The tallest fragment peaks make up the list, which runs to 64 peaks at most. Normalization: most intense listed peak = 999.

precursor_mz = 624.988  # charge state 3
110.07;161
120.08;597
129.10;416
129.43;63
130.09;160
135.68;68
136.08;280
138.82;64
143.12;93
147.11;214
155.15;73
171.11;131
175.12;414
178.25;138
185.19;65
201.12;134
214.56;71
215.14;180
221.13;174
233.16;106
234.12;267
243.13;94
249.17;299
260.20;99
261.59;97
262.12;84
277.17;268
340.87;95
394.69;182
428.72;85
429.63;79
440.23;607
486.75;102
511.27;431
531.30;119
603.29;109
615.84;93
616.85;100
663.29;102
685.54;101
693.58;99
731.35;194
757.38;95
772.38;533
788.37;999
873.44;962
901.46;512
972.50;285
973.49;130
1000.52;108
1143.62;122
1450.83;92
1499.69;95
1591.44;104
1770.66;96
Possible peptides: {"(+26)-LHYYQGLVTFNAGAHR": "strong"}
Modified residues: an acetaldehyde adduct on the N-terminus; Calculated monoisotopic mass: 1871.9431 Da; Intensity explained: 68%; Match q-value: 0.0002; Observed mass: 1871.942 Da
Annotation:
110.07;161 (H immonium)
120.08;597 (F immonium)
129.10;416 (?)
129.43;63 (?)
130.09;160 (?)
135.68;68 (?)
136.08;280 (Y immonium)
138.82;64 (?)
143.12;93 (GL-CO internal)
147.11;214 (?)
155.15;73 (?)
171.11;131 (GL internal)
175.12;414 (y1)
178.25;138 (?)
185.19;65 (?)
201.12;134 (VT internal)
214.56;71 (?)
215.14;180 (?)
221.13;174 (?)
233.16;106 (?)
234.12;267 (FN-CO internal)
243.13;94 (?)
249.17;299 (a2)
260.20;99 (?)
261.59;97 (?)
262.12;84 (FN internal)
277.17;268 (b2)
340.87;95 (?)
394.69;182 (b6^2)
428.72;85 (?)
429.63;79 (?)
440.23;607 (b3)
486.75;102 (y9^2)
511.27;431 (y5)
531.30;119 (?)
603.29;109 (b4)
615.84;93 (?)
616.85;100 (?)
663.29;102 (?)
685.54;101 (?)
693.58;99 (?)
731.35;194 (b5)
757.38;95 (?)
772.38;533 (y7)
788.37;999 (b6)
873.44;962 (y8)
901.46;512 (b7)
972.50;285 (y9)
973.49;130 (?)
1000.52;108 (b8)
1143.62;122 (?)
1450.83;92 (?)
1499.69;95 (?)
1591.44;104 (?)
1770.66;96 (?)

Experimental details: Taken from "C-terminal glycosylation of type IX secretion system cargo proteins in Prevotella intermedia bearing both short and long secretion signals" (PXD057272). Organism: Prevotella intermedia ATCC 25611 = DSM 20706. The sample: strain: ATCC 25611; medium: brain-heart infusion and tryptic soy broth with hemin, vitamin K and cysteine; time: 24 h growth. Peptides were produced with trypsin as the protease. Spectrometer: Orbitrap Fusion Lumos.